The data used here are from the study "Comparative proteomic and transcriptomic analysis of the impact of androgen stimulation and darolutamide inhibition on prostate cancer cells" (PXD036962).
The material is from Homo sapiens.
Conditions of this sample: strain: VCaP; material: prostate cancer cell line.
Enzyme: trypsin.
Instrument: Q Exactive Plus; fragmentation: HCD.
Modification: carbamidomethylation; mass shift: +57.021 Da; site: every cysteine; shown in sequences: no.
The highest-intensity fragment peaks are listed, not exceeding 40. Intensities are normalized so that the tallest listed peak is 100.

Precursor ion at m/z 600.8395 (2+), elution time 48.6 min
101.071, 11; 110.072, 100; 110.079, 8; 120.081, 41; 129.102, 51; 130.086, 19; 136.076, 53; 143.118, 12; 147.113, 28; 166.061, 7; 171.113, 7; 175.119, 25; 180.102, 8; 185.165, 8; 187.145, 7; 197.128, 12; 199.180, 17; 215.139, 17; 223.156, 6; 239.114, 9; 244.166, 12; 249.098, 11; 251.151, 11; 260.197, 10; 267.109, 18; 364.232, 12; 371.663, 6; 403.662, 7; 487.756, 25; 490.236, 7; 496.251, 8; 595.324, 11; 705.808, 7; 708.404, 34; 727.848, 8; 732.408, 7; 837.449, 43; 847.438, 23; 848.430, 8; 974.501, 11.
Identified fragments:
| m/z | ion |
|---|---|
| 175.119 | y1 |
| 496.251 | y4 |
| 595.324 | y5 |
| 708.404 | y6 |
| 837.449 | y7 |
| 974.501 | y8 |
| 487.756 | y8 2+ |
| 364.232 | b3 |
| 199.180 | a2 |
| 223.156 | int(LH-CO) |
| 239.114 | int(HE-CO) |
| 249.098 | int(HE-H2O) |
| 251.151 | int(LH) |
| 267.109 | int(HE) |
| 110.072 | H immonium |
| 136.076 | Y immonium |
Hits:
#1 LLHELVYASR, 99%
PTMs: none
Elemental formula: C55H89N15O15
Theoretical neutral mass: 1199.6663 Da
Mass error: -1.5 ppm
Matched intensity: 54%
Backbone bonds with an ion: 6 of 9
Source protein: Trafficking protein particle complex subunit 9 (TRAPPC9, Q96Q05)
Neutral mass: 1199.664 Da
Order taken from the database: Y7-S9